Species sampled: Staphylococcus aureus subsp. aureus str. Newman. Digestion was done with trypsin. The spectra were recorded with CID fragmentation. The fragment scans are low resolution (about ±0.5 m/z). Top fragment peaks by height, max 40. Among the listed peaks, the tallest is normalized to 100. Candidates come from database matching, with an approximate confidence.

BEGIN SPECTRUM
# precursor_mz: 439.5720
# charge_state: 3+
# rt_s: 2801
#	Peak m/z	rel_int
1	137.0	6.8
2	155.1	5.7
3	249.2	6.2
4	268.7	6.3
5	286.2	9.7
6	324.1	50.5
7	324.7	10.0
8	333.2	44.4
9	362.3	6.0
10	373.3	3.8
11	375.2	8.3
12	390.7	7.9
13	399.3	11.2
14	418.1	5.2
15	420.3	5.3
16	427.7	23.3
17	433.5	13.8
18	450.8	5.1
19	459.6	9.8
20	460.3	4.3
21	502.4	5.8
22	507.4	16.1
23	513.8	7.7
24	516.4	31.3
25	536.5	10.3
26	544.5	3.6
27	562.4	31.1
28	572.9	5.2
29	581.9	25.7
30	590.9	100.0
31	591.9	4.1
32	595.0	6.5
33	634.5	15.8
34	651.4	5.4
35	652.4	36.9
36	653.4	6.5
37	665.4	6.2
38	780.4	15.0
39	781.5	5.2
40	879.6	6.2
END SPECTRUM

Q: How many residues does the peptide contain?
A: Residue count: 11.

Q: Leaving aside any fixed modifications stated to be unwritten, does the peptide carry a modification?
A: Yes, it is modified: a heavy SILAC label on K1 and a heavy SILAC label on K11.

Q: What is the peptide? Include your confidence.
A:
- K[+8.0142]GPFVDEHLMK[+8.0142]: near certain, 99%

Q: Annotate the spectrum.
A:
| m/z | ion |
|---|---|
| 155.1 | y1 |
| 286.2 | y2 |
| 399.3 | y3 |
| 536.5 | y4 |
| 268.7 | y4++ |
| 665.4 | y5 |
| 333.2 | y5++ |
| 780.4 | y6 |
| 390.7 | y6++ |
| 879.6 | y7 |
| 513.8 | y8++ |
| 562.4 | y9++ |
| 375.2 | y9+++ |
| 590.9 | y10++ |
| 652.4 | b6 |
| 781.5 | b7 |
| 459.6 | b8++ |
| 516.4 | b9++ |
| 420.3 | b4-H2O |
| 450.8 | b8-H2O++ |
| 507.4 | b9-H2O++ |
| 572.9 | b10-H2O++ |
| 581.9 | b10++ or y10-H2O++ |
| 653.4 | b6 13C |

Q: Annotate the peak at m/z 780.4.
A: The ion y6 gives the peak at m/z 780.4; it corresponds to the last 6 residues (DEHLMK), charge 1+.

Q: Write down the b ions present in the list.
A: b6, b7, b8 and b9.

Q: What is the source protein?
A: Small ribosomal subunit protein uS19 (rpsS, A6QJ88), residues 7 to 17.

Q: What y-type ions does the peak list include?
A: y1, y2, y3, y4, y5, y6, y7, y8, y9 and y10.